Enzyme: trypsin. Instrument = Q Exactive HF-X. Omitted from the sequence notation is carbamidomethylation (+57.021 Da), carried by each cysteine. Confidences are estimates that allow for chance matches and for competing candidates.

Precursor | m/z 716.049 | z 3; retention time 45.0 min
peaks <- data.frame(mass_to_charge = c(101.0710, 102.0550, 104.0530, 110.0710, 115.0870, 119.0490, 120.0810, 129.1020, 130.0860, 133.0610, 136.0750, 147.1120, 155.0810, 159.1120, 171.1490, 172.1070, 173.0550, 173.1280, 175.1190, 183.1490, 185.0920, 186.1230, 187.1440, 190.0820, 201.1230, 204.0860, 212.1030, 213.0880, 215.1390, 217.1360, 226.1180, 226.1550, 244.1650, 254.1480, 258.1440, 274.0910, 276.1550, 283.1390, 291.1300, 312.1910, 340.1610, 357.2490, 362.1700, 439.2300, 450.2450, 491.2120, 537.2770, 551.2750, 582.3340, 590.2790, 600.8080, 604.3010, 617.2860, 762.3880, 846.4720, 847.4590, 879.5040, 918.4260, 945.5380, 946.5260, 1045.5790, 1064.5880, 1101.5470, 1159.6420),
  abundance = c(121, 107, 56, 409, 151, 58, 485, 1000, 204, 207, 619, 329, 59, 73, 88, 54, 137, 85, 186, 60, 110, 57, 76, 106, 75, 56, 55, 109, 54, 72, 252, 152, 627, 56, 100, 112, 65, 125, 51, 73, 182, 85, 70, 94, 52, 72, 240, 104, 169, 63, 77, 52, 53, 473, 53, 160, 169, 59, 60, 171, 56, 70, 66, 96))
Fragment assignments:
y(1)	147.1120
y(2)	244.1650
y(3)	357.2490
y(7)	847.4590
y(8)	946.5260
y(10)	1159.6420
b(4)	450.2450
b(5)	537.2770
b(7)	762.3880
b(10)	1101.5470
b(10)^2	551.2750
b(11)^2	600.8080
y(1)-H2O	129.1020
y(1)-NH3	130.0860
y(2)-H2O	226.1550
a(2)	171.1490
PQN internal	340.1610
VFD internal	362.1700
PQNV internal	439.2300
FDVQ(+0.98) internal	491.2120
immonium Q	101.0710
immonium H	110.0710
immonium F	120.0810
Possible sequences:
- VVNHSPQPQNVVFDVQ(+0.98)IPK, 90%
Modified residues: deamidation on Q16
Chemical formula: C97H152N26O29